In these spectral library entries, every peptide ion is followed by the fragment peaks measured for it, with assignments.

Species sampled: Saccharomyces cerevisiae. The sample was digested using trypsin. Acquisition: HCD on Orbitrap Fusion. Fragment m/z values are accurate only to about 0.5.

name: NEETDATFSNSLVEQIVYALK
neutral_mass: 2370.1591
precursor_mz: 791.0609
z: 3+
#	Peak m/z	Int.	annotation
1	1068.48	20
2	1064.54	27
3	1063.53	57	y9 M+1
4	1062.53	76	y9
5	1043.48	25
6	965.32	19
7	964.51	54	y8 M+1
8	963.53	100	y8
9	935.35	18
10	855.32	24
11	854.30	27
12	836.43	18
13	835.50	22	y7 M+1
14	834.49	38	y7
15	815.47	19
16	806.02	18	y14^2+
17	803.10	20
18	761.21	28	b7
19	754.45	25
20	751.78	22
21	743.33	21	b7-18
22	737.39	20
23	706.36	37	y6
24	704.30	22
25	660.19	25	b6
26	624.36	22
27	623.31	25
28	598.59	29	b11^2+
29	596.37	20
30	594.34	26	y5 M+1
31	593.36	51	y5
32	590.19	19
33	589.53	26
34	518.09	18
35	495.28	30	y4 M+1
36	494.24	83	y4
37	474.12	19	b4
38	384.26	23
39	373.06	36	b3
40	371.08	19
41	357.15	23
42	331.18	47	y3
43	285.10	42
44	282.08	34
45	270.99	20
46	260.10	25	y2
47	243.99	50	b2
48	235.05	20
49	234.10	18
50	229.03	24
51	227.00	24	b2-17
52	226.04	21	b2-18
53	217.05	27
54	216.05	37	a2
55	214.16	28
56	213.09	21
57	201.12	27
58	199.07	23
59	185.09	24
60	173.06	19
61	147.14	38	y1
62	129.99	18
63	129.01	19	y1-18
64	120.12	89	imm(F)
Confidence in the match: 99%

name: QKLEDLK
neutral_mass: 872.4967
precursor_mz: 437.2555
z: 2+
#	Peak m/z	Int.	annotation
1	709.34	11	b6-18
2	688.38	10
3	617.31	19	y5
4	597.16	13
5	596.28	17	b5-18
6	484.21	9
7	442.41	8
8	428.88	24
9	428.20	23	p-18^2+
10	419.97	10
11	419.02	11
12	418.18	9
13	412.17	10
14	409.18	14
15	405.81	17
16	404.95	11
17	375.09	12	y3
18	373.13	11
19	358.21	15
20	354.26	8
21	353.11	13	b3-17
22	336.14	9
23	335.14	10
24	325.08	13
25	324.06	19
26	306.07	12
27	303.14	20
28	301.02	10
29	279.07	18
30	268.11	9
31	267.09	18
32	266.10	14
33	261.09	14
34	260.12	67	y2
35	256.14	9
36	250.03	8
37	243.08	11
38	242.11	11	y2-18
39	240.06	16
40	239.14	17	b2-18
41	235.03	8
42	227.01	10
43	226.01	10
44	223.15	9
45	215.12	12
46	212.06	10
47	210.08	14
48	185.12	18
49	175.02	15
50	167.02	9
51	165.95	23
52	159.03	35
53	157.03	22
54	155.03	17
55	147.07	44	y1
56	138.99	9
57	137.99	9
58	137.07	42
59	136.08	20
60	131.01	15
61	130.07	31
62	129.03	100	y1-18
63	119.99	10
64	110.23	8
Confidence in the match: 85%
Close rivals: QKIEDLK [15%]

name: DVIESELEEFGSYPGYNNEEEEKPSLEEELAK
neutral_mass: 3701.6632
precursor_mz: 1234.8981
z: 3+
#	Peak m/z	Int.	annotation
1	1143.55	4	y10
2	1104.11	48
3	1103.21	100	y19^2+
4	1095.05	9
5	1094.20	9	y19-18^2+
6	1092.55	4
7	1063.51	4
8	1062.41	8
9	1054.80	6
10	1044.53	6	b9
11	1029.98	5
12	1026.14	6	y17^2+
13	1016.52	10	y9 M+1
14	1015.47	20	y9
15	985.71	4
16	981.65	4
17	950.93	6
18	946.03	5
19	944.48	6	y16^2+
20	916.30	5	b8 M+1
21	915.32	10	b8
22	887.50	7
23	846.21	4
24	831.51	4	y7
25	802.25	4
26	787.20	4	b7 M+1
27	786.33	10	b7
28	784.16	4
29	765.56	4
30	718.27	5	y6
31	717.31	4
32	703.13	5
33	692.45	5
34	675.24	7
35	674.26	7	b6 M+1
36	673.23	13	b6
37	656.18	6	b6-18 M+1
38	655.17	15	b6-18
39	645.30	4	a6
40	589.27	8
41	588.18	9
42	572.36	8
43	570.20	6
44	544.16	6	b5
45	525.97	11
46	460.28	6	y4
47	459.15	6
48	458.11	5	b4 M+1
49	457.17	16	b4
50	441.28	6
51	429.26	4
52	372.12	5
53	370.10	4
54	358.21	4
55	331.31	6
56	330.09	9
57	328.14	16	b3
58	312.10	5
59	259.02	5
60	243.14	14
61	215.10	22	b2
62	187.01	11	a2
63	136.03	5	imm(Y)
64	129.05	5	y1-18
Confidence in the match: 99%

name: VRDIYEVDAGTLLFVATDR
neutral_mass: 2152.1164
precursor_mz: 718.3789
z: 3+
#	Peak m/z	Int.	annotation
1	1061.57	16	b9
2	1035.43	12
3	1034.52	14
4	1033.53	15
5	991.38	16	b8 M+1
6	990.43	36	b8
7	977.82	13
8	934.48	24	y8
9	902.47	12
10	880.47	12
11	876.52	15	b7 M+1
12	875.46	29	b7
13	822.40	21	y7 M+1
14	821.43	73	y7
15	809.39	17
16	803.38	30	y7-18
17	800.14	14
18	799.43	14
19	777.37	12	b6 M+1
20	776.37	26	b6
21	749.56	13
22	712.87	14
23	709.30	48	y6 M+1
24	708.31	100	y6
25	667.62	16
26	658.93	12
27	658.08	29
28	653.37	12
29	649.48	14
30	647.41	13	b5
31	643.92	32
32	634.77	12
33	610.61	18
34	602.38	12
35	601.47	30
36	587.36	15
37	562.15	13	y5 M+1
38	561.20	69	y5
39	531.58	15
40	495.69	30	b8^2+
41	489.21	13
42	484.34	13	b4
43	462.17	42	y4
44	438.25	14	b7^2+
45	397.18	21
46	391.14	19	y3
47	327.14	12
48	326.28	12
49	290.07	21	y2
50	261.09	11
51	229.06	45
52	227.16	12
53	215.16	13
54	212.12	12
55	201.06	50
56	199.14	12
57	187.08	12
58	185.04	16
59	175.11	21	y1
60	173.10	17
61	159.09	13
62	137.04	14
63	136.13	43	imm(Y)
64	120.03	35	imm(F)
Confidence in the match: 99%